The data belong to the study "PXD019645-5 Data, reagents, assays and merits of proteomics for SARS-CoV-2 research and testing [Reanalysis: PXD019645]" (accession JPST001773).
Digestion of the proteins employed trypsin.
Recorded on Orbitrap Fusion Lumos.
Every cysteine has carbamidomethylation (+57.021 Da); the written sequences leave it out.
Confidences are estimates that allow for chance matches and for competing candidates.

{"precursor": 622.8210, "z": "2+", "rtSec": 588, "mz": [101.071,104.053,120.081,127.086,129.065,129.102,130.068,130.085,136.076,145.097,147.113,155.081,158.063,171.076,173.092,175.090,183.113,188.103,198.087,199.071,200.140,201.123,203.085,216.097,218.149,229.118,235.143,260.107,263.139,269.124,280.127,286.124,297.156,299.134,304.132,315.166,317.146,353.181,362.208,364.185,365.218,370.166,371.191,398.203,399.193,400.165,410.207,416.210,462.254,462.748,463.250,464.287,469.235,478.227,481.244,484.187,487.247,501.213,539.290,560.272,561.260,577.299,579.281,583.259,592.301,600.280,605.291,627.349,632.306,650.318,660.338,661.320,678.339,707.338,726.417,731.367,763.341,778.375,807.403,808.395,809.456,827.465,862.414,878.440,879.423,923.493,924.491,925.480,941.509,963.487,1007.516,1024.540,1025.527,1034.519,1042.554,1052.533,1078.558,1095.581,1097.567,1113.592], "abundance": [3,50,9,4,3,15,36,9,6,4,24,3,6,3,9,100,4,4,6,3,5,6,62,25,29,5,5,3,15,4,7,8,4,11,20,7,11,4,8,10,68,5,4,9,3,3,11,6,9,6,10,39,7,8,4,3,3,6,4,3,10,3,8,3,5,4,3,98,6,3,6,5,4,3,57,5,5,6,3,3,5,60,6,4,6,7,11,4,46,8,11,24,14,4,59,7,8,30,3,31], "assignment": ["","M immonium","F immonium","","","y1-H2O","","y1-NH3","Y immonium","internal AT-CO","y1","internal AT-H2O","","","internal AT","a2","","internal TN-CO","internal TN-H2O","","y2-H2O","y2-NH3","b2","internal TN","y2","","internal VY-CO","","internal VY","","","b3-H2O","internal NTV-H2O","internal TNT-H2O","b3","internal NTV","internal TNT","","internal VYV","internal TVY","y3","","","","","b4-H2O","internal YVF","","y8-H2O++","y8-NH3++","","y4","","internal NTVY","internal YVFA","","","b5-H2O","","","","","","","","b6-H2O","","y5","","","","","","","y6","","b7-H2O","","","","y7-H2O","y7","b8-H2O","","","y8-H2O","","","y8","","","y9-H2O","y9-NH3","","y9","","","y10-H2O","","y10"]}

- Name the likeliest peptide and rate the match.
  - MATNTVYVFAK: very strong, 99%